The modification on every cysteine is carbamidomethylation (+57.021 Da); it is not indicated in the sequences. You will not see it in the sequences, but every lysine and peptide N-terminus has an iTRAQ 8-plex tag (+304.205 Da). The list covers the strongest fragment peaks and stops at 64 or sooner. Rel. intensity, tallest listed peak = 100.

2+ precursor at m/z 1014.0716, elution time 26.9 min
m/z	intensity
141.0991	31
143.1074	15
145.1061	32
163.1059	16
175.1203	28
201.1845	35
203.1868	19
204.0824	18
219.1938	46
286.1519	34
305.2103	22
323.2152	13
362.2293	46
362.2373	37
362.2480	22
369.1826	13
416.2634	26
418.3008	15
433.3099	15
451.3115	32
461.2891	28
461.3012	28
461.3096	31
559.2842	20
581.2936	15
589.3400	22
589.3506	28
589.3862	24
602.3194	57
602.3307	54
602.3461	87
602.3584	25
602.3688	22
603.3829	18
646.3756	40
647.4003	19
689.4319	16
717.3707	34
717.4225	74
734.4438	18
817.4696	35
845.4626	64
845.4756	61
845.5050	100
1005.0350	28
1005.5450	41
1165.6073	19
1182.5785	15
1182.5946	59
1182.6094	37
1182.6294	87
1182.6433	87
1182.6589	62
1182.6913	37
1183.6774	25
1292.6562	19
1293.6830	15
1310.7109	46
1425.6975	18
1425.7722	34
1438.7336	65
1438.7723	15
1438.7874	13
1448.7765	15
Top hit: GVQGAQPGPTLDWIQR (very strong)
Modifications: only the fixed ones
Mass error: +18.9 ppm
Share of listed intensity explained: 40%
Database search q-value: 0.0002
Observed mass: 2026.129 Da
Order not fixed by the main ion series: P7-L11, I14-Q15
Interpreted peaks: 175.1203: y1 | 286.1519: y2-NH3 | 362.2373: b1 | 416.2634: y3 | 433.3099: a2 | 461.3012: b2 | 581.2936: int PGPTLD | 589.3506: b3 | 602.3461: y4 | 646.3756: b4 | 689.4319: a5 | 717.3707: y5 | 717.4225: b5 | 845.4756: b6 | 1005.0350: prec-H2O++ | 1005.5450: prec-NH3++ | 1165.6073: y10-NH3 | 1182.6294: y10 | 1292.6562: y11-H2O | 1293.6830: y11-NH3 | 1310.7109: b11 | 1425.7722: b12 | 1438.7336: y13

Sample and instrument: organism=Arachis hypogaea. The sample: run type: fraction series; material: shell; extract: high-pH reversed-phase peptide fraction; itraq channels: mixed treatment conditions. The protease here was trypsin. The spectra were recorded on TripleTOF 5600.